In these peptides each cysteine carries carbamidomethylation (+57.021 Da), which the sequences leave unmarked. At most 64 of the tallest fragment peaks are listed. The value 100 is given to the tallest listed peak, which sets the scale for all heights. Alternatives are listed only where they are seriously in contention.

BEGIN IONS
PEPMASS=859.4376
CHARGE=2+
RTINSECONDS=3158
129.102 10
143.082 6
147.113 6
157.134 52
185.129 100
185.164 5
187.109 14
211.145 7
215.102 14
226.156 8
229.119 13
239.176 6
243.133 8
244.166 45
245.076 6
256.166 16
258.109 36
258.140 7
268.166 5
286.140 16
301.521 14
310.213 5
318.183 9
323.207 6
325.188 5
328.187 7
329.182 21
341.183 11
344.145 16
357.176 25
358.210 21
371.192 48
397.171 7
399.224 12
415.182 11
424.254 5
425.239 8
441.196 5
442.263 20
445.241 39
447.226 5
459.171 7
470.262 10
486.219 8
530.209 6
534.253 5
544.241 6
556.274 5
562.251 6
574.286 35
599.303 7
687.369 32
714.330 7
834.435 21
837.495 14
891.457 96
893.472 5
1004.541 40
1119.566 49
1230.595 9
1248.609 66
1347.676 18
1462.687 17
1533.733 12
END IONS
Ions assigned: [(147.113, "y1"), (244.166, "y2"), (358.210, "y3"), (445.241, "y4"), (574.286, "y5"), (687.369, "y6"), (834.435, "y7"), (891.457, "y8"), (1004.541, "y9"), (1119.566, "y10"), (1248.609, "y11"), (1347.676, "y12"), (1533.733, "y14"), (185.129, "b2"), (256.166, "b3"), (371.192, "b4"), (470.262, "b5"), (599.303, "b6"), (714.330, "b7"), (129.102, "y1-18"), (226.156, "y2-18"), (341.183, "y3-17"), (556.274, "y5-18"), (1230.595, "y11-18"), (157.134, "a2"), (442.263, "a5"), (143.082, "internal-AA"), (187.109, "internal-DV-28"), (215.102, "internal-DV"), (229.119, "internal-VE"), (243.133, "internal-IE"), (245.076, "internal-ED"), (258.109, "internal-AAD"), (286.140, "internal-ADV"), (318.183, "internal-LGF"), (344.145, "internal-DVE"), (357.176, "internal-AADV"), (415.182, "internal-ADVE"), (447.226, "internal-GFIE"), (459.171, "internal-DVED")]
Potential peptides:
* LAADVEDLGFIESNPK (99%)
Precursor error: +2.1 ppm
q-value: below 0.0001
Species: Streptomyces peucetius
Precursor neutral mass: 1716.861 Da

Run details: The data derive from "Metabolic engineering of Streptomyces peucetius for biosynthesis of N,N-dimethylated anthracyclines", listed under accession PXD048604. Sample species: Streptomyces peucetius subsp. caesius. Protease: trypsin. Spectra from Q Exactive HF, fragmentation method HCD.